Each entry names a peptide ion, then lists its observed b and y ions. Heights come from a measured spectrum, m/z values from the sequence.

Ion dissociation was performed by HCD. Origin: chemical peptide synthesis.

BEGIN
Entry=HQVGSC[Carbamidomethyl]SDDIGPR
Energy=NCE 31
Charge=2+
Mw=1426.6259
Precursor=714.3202
Product m/z        relative abundance Ion
========================================================
266.125            639                b2
272.172            30                 y2
329.193            90                 y3
365.193            110                b3
442.277            450                y4
557.304            140                y5
672.331            50                 y6
759.363            60                 y7
919.394            100                y8
986.363            90                 b9
1006.426           120                y9
1063.447           569                y10
1162.516           999                y11
1290.574           230                y12
END

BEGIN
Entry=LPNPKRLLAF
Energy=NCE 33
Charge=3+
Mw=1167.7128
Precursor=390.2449
Product m/z        relative abundance Ion
========================================================
166.086            290                y1
237.123            80                 y2
353.722            30                 b6 2+
374.247            20                 y6 2+
410.264            70                 b7 2+
422.774            210                y7 2+
479.795            110                y8 2+
528.322            190                y9 2+
619.393            70                 y5
706.436            20                 b6
747.488            60                 y6
819.520            30                 b7
844.540            999                y7
958.583            130                y8
END

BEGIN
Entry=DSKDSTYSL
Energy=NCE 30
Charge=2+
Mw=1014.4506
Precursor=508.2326
Product m/z        relative abundance Ion
========================================================
132.102            679                y1
203.066            50                 b2
219.134            999                y2
331.161            50                 b3
382.197            30                 y3
442.685            40                 b8 2+
446.188            120                b4
533.220            80                 b5
634.268            210                b6
797.331            230                b7
813.399            60                 y7
884.363            100                b8
END